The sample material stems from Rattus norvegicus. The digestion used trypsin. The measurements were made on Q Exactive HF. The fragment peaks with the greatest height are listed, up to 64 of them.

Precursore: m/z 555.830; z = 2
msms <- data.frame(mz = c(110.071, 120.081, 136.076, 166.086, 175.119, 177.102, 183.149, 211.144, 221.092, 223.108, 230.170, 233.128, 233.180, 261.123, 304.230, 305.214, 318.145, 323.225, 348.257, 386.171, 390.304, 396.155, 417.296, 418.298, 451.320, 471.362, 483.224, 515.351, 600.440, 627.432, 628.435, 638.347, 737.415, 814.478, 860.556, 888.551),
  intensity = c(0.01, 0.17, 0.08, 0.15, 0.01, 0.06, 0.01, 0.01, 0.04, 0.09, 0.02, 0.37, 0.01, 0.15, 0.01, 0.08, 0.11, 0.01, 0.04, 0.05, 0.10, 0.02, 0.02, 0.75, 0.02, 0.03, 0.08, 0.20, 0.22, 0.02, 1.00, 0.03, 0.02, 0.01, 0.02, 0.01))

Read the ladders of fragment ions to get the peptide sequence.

A precursor at m/z 555.830 with charge 2+ means a neutral mass of 1109.645 Da.

y ions read from the C-terminal end; the starting point is water plus a proton (19.018):
y1 166.086: +147.068 = F
y2 223.108: +57.022 = G
y3 386.171: +163.063 = Y
y4 483.224: +97.053 = P
Last y ion to whole peptide (MH+): 627.43 = residues left unassigned

b series (read from the N-terminus; start 1.007, a proton):
b1 418.298: +417.291 = L/I with the terminal +304.21
b2 515.351: +97.053 = P
b3 628.435: +113.084 = L/I
b5 888.551: +260.116 = a mass that would fit L/I + M(+15.99), or P + Y
The last b ion falls 204.09 short of MH+ minus water, which corresponds to a mass that would fit F + G

The matching sequence is (+304.21)-LPLPYGF, which has a calculated mass of 1109.645 Da. These steps cannot tell L from I.

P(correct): 99%
Ions assigned: imm(F) 120.081 | imm(Y) 136.076 | y1 166.086 | int PL-CO 183.149 | int PL 211.144 | int YG 221.092 | y2 223.108 | int PY-CO 233.128 | int PY 261.123 | tag ion 305.214 | int PYG 318.145 | y3 386.171 | a1 390.304 | b1 418.298 | y4 483.224 | b2 515.351 | a3 600.440 | b3 628.435 | a5 860.556 | b5 888.551